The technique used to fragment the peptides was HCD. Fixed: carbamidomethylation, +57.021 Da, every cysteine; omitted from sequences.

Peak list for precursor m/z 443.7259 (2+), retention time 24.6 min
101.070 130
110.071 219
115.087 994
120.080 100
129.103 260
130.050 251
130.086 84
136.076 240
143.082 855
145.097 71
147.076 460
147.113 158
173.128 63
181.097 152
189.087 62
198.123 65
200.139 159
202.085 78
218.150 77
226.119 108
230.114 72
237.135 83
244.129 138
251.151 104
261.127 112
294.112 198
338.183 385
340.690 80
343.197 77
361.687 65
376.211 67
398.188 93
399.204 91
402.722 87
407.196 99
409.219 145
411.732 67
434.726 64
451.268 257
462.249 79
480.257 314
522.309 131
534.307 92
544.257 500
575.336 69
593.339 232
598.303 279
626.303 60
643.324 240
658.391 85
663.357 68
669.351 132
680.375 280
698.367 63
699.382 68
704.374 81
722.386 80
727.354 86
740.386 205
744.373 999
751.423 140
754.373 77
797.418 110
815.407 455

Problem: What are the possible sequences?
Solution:
* AATVHLM(ox)Q | confident

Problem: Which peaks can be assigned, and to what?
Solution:
- y6, 744.373
- a2, 115.087
- b2, 143.082
- y4, 544.257
- y1, 147.076
- y7, 815.407
- int. TVH, 338.183
- b5, 480.257
- y6-CH4SO, 680.375
- int. TVHL, 451.268
- y1-NH3, 130.050
- y5, 643.324
- b6, 593.339
- H immonium, 110.071
- y2, 294.112
- int. ATVH, 409.219
- b3, 244.129
- Q immonium, 101.070
- int. LM(ox), 261.127
- b3-H2O, 226.119
- int. HL, 251.151
- y3, 407.196
- int. HLM(ox), 398.188
- y7-H2O(2+), 399.204
- int. VH, 237.135
- b5-H2O, 462.249
- b4, 343.197
- y2-CH4SO, 230.114
- b6-H2O, 575.336
- b7-H2O(2+), 361.687
- parent-H2O(2+), 434.726
- y5-NH3, 626.303

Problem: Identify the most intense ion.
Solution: Ion y6 is the peak at m/z 744.373: the last 6 residues (TVHLMQ), charge 1+.